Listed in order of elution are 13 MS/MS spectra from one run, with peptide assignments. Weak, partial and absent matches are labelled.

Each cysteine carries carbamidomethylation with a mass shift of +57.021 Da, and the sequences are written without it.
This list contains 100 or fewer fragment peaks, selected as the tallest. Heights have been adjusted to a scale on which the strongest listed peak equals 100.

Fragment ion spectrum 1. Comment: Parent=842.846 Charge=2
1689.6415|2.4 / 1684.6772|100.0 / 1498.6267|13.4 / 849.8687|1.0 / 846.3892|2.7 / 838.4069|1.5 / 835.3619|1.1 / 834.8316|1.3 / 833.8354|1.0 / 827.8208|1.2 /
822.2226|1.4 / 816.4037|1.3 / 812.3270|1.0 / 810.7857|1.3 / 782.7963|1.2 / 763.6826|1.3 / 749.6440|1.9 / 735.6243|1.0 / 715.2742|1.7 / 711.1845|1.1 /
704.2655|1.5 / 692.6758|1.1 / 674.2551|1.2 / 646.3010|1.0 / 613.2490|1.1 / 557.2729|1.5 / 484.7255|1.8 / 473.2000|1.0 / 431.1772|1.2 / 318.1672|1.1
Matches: none found

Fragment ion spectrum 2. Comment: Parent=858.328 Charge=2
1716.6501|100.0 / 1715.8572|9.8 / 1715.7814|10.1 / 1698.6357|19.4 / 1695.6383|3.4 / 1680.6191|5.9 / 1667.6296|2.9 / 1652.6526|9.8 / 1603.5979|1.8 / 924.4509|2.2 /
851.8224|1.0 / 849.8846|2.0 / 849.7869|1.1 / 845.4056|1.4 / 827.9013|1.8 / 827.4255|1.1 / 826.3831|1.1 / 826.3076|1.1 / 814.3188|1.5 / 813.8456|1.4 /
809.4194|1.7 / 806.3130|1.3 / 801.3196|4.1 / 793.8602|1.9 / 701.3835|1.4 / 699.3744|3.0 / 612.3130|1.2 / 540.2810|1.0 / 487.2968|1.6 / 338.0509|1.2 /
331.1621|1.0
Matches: none found

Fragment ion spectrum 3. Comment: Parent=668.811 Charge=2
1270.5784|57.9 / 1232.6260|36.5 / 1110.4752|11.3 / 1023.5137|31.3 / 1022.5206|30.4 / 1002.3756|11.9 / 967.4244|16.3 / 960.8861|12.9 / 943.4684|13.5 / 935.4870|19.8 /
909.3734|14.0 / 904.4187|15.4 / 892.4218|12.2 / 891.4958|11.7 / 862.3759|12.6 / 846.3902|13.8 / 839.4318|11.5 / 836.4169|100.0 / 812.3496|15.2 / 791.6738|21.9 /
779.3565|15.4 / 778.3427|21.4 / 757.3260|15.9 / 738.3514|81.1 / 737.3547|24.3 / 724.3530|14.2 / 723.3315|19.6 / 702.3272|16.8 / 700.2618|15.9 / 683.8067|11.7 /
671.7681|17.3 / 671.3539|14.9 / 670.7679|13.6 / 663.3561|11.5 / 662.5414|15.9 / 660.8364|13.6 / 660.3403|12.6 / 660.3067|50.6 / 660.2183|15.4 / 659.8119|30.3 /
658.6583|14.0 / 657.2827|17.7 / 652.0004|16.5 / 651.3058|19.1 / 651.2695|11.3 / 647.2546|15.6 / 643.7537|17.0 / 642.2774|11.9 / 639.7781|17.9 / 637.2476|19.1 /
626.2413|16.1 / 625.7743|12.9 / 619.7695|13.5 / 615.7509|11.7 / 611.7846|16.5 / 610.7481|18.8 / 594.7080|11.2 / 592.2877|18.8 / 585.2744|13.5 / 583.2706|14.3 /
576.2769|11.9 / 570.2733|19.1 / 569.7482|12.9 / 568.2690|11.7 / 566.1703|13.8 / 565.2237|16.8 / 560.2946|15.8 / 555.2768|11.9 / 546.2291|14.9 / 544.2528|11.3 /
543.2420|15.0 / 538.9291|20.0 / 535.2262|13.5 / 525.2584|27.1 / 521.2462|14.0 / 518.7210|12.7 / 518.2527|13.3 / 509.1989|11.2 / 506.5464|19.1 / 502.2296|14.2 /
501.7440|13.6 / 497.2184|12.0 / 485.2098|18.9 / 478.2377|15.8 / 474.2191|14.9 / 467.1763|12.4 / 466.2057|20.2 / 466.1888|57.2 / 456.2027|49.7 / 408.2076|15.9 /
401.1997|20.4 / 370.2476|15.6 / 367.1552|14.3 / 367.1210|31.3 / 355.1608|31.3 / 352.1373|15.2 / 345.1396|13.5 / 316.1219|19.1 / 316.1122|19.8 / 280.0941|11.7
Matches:
1. QFHEAGEEYVK, probability 25%
Assigned peaks: p-NH3++ = 660.3067; p-H2O++ = 659.8119; b9++ = 546.2291; y6 = 724.3530
Likely also present: EGESVVTPMSSSK/2 at m/z 669.31, with b3 = 316.1122; y4 = 408.2076; b7 = 702.3272; y7 = 737.3547; y8 = 836.4169; y9 = 935.4870; y10 = 1022.5206

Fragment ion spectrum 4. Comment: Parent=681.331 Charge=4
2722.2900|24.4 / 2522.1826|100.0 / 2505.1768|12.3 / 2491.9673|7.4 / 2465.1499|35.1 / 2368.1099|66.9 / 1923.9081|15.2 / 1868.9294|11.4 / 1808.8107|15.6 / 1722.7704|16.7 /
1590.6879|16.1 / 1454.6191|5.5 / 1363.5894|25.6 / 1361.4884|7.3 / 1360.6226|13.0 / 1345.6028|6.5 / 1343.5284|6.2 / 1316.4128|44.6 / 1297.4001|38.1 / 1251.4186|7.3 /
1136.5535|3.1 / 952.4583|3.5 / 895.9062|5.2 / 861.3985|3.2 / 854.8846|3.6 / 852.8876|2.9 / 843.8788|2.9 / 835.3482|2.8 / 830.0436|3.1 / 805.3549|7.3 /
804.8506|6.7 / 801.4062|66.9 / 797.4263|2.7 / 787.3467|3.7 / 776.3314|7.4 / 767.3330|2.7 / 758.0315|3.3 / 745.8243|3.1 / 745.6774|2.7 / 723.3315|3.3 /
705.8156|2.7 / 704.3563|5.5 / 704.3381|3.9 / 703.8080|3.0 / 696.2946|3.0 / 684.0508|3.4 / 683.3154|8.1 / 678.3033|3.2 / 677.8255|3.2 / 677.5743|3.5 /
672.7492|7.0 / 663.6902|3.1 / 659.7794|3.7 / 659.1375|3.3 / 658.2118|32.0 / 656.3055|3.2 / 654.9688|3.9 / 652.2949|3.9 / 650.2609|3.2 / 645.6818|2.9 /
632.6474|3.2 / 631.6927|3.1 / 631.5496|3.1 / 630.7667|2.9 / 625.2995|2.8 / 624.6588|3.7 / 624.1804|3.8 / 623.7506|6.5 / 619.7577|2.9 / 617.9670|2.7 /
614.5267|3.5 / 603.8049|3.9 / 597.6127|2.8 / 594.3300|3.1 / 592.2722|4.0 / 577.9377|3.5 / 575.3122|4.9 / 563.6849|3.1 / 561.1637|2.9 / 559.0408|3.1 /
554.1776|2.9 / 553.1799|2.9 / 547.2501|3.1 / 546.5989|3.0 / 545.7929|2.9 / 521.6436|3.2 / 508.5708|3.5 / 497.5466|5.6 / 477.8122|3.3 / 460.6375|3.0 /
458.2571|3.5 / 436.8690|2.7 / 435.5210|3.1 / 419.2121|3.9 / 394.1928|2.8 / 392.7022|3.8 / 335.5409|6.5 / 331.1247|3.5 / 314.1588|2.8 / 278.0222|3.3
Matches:
1. TVGPPSTSADGHSAHGTFTIPEGEGGKK, probability 70%
Assigned peaks: y26 = 2522.1826; y24 = 2368.1099; y8 = 801.4062; y25 = 2465.1499; p = 2722.2900; b19 = 1808.8107; y7 = 704.3563; b19-H2O++ = 895.9062; y6 = 575.3122; SADG internal = 331.1247

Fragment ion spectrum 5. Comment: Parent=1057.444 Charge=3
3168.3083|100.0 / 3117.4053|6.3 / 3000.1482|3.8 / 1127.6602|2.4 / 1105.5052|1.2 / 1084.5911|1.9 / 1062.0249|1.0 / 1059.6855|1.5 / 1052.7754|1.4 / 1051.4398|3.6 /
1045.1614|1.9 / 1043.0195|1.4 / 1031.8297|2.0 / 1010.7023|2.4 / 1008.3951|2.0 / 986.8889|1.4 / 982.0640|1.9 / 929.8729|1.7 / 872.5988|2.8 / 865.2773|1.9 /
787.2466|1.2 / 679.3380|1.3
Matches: no confident match

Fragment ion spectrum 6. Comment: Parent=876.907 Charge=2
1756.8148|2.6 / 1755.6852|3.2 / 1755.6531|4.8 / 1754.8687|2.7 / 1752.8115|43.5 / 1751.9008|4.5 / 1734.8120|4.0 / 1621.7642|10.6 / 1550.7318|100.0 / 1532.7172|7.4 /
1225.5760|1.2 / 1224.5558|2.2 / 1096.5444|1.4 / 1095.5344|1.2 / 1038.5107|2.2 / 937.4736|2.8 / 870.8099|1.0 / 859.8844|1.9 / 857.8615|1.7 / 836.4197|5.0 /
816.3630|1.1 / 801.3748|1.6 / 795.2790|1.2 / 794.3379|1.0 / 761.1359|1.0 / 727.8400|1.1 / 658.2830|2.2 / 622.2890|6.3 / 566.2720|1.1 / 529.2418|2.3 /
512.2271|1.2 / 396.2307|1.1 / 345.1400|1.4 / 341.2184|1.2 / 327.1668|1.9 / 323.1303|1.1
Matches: no confident match

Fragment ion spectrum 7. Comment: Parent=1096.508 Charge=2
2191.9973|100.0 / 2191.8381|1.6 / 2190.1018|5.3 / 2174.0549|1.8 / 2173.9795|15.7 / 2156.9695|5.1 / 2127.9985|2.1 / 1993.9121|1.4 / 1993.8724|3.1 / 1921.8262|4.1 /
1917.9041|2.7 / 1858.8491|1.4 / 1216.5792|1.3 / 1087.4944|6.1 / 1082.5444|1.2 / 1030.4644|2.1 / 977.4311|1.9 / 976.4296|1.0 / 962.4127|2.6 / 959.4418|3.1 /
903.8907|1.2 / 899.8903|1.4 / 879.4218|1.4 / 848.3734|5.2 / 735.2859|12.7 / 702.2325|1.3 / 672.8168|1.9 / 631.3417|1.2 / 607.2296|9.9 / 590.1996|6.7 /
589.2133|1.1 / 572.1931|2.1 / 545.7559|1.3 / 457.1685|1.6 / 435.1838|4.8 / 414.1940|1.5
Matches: none found

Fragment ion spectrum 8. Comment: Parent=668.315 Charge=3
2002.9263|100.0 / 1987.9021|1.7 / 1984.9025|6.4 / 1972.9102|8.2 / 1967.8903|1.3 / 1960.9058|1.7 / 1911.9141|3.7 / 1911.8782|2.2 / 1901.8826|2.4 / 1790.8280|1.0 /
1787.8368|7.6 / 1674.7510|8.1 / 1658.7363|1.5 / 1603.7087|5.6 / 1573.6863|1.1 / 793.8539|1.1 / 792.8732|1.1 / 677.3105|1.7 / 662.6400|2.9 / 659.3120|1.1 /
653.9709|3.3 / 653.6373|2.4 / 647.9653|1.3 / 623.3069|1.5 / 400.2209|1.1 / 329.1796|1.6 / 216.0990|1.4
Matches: unidentified

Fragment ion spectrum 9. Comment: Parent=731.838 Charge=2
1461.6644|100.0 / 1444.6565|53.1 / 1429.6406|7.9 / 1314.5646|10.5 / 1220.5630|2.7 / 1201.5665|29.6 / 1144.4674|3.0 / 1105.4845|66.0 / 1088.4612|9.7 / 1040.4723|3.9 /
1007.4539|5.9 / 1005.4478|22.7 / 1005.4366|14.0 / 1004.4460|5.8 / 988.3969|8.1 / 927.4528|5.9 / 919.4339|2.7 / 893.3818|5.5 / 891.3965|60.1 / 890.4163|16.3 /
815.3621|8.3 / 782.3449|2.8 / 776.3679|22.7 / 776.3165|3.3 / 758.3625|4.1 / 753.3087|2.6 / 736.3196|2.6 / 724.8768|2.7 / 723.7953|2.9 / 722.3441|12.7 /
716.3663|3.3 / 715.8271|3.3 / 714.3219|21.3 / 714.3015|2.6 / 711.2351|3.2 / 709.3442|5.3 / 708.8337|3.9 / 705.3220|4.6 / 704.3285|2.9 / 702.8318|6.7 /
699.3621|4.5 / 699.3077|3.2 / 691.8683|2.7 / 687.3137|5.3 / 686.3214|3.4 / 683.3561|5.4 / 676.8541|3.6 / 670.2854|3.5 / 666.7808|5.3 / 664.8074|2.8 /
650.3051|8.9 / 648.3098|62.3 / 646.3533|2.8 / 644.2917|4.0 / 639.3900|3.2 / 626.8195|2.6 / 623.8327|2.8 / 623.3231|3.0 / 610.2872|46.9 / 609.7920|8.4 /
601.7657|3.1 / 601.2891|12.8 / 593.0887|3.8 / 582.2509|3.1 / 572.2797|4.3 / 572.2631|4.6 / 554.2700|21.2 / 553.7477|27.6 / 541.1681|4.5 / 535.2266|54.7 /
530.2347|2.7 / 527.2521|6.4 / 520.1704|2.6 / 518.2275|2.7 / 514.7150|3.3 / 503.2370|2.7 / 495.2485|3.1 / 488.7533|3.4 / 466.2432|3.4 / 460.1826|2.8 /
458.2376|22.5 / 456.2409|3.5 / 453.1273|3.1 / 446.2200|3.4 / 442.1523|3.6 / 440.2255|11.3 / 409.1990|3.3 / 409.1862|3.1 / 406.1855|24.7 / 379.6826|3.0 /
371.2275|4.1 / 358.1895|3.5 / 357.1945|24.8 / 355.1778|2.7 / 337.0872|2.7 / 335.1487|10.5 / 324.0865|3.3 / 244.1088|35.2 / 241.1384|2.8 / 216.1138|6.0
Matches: unassigned
A peptide near this m/z would explain some peaks: GWITNNQIEACR/2 at m/z 731.35, with b2 = 244.1088; y2 = 335.1487; b3 = 357.1945; y3 = 406.1855; b4 = 458.2376; y4 = 535.2266; b5 = 572.2797; y5 = 648.3098; b6 = 686.3214; y6 = 776.3679; y7 = 890.4163

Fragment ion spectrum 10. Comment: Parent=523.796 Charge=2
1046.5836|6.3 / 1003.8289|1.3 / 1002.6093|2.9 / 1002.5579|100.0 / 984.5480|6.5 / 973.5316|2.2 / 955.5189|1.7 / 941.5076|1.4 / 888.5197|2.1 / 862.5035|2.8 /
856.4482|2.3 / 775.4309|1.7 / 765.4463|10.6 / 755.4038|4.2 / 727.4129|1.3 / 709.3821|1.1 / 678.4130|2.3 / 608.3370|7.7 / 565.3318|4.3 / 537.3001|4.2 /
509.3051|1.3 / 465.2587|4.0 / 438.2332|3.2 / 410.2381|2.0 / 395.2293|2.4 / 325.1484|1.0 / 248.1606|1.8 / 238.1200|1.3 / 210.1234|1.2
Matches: unidentified

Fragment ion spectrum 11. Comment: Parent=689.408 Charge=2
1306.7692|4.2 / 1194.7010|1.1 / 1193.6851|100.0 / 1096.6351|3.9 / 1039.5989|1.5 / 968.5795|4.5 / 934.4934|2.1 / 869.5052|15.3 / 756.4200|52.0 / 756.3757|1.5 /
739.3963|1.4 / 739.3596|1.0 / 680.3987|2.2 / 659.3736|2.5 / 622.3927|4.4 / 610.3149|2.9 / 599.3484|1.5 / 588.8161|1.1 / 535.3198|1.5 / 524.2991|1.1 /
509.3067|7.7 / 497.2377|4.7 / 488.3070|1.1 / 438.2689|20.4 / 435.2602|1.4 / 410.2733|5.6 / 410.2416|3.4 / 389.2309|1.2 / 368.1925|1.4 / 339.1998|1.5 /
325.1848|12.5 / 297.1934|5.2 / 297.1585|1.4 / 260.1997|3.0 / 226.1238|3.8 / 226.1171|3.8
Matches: unidentified

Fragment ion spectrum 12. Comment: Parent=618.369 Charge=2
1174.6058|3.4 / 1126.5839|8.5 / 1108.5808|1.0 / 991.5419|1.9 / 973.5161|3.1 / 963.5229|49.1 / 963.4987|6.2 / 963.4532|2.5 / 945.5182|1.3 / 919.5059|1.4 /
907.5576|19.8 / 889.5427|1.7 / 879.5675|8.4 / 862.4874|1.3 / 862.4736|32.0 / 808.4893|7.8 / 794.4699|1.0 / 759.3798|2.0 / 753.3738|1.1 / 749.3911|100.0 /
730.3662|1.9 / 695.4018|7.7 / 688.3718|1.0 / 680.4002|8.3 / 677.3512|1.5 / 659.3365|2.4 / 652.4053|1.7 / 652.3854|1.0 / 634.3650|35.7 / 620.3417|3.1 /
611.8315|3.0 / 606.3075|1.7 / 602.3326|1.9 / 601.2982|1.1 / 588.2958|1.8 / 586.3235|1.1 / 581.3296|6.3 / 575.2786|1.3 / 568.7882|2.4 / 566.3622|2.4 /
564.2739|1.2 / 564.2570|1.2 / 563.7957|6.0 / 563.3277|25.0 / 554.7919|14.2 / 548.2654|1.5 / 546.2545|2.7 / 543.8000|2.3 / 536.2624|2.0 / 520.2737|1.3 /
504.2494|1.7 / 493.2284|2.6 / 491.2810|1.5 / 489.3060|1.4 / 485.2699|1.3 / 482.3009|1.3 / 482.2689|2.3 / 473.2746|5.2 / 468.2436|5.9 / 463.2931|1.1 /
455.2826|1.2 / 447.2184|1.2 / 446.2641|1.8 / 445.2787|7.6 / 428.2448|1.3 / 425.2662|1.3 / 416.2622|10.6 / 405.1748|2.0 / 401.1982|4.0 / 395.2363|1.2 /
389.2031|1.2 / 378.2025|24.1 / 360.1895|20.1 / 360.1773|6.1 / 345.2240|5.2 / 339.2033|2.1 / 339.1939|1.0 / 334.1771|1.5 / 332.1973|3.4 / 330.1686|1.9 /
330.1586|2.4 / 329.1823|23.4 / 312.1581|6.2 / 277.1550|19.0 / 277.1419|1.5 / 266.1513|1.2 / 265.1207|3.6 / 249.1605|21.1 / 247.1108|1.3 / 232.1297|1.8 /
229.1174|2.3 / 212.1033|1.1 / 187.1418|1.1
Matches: unidentified

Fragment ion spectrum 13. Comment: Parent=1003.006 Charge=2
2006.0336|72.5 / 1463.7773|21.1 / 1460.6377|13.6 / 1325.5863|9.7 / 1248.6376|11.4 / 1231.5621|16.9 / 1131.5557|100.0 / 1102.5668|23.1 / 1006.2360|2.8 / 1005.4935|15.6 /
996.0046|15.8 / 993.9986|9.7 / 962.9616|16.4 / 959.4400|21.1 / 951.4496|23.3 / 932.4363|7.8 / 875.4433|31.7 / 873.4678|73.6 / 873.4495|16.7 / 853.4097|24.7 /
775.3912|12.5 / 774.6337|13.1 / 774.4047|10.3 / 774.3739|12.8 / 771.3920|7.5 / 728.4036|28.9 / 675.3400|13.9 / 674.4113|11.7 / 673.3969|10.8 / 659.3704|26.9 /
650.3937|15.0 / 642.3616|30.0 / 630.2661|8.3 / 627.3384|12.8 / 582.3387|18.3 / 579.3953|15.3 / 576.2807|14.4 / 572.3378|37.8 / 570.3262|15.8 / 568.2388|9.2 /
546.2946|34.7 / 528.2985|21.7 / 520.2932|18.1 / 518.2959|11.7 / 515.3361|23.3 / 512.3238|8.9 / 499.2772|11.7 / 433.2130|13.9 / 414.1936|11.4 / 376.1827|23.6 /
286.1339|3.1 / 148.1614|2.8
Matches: not identified
A peptide near this m/z would explain some peaks: FDAVLLDVPCSNTGVIQR/2 at m/z 1002.51, with b5 = 546.2946; y6 = 673.3969; b7 = 774.4047; b8 = 873.4678; y10 = 1131.5557

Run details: In terms of species, the sample is from Akkermansia muciniphila ATCC BAA-835. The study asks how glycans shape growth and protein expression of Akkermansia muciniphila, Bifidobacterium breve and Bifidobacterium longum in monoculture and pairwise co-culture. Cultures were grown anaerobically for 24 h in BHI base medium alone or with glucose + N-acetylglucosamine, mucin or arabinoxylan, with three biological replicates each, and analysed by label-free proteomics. Cell pellets lysed in 8 M urea, reduced, FASP alkylation and trypsin digestion, C18 ZipTip desalting; nanoElute C18 (25 cm Aurora) separation on a timsTOF Pro in positive DDA-PASEF mode; spectral counting (NSAF) quantification. Sample conditions: strain: ATCC BAA-835; treatment: monoculture; medium: BHI base medium; material: cell pellet; time: 24 h. Digestion protease: trypsin. The measurements were made on timsTOF Pro.